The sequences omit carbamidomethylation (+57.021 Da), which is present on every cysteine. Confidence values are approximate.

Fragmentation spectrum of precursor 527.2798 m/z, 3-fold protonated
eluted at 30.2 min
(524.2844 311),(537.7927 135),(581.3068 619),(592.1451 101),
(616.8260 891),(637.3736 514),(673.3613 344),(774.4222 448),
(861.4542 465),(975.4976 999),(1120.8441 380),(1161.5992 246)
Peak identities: 524.2844 (y_4); 637.3736 (y_5); 774.4222 (y_6); 861.4542 (y_7); 975.4976 (y_8); 537.7927 (y_9^2); 1161.5992 (y_10); 581.3068 (y_10^2); 616.8260 (y_11^2); 673.3613 (y_12^2)
Proposed peptide: YAIASVNSHIYSVR
Chance of being right: 0.99
Modifications: none
Molecular formula: C71H110N20O21
Monoisotopic mass: 1578.8154 Da
Cleavages seen: 9 of 13
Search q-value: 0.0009
Measured neutral mass: 1578.818 Da
Residues whose order the peaks leave open: Y1-A2, Y11-R14

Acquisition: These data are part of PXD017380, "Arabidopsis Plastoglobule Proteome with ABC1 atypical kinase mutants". The origin of the sample is Arabidopsis thaliana. Recorded for this sample: strain: Col-0; time: 2.5 weeks growth; medium: soil, 16 hour photoperiod. For digestion, trypsin was used. Data acquired on Q Exactive.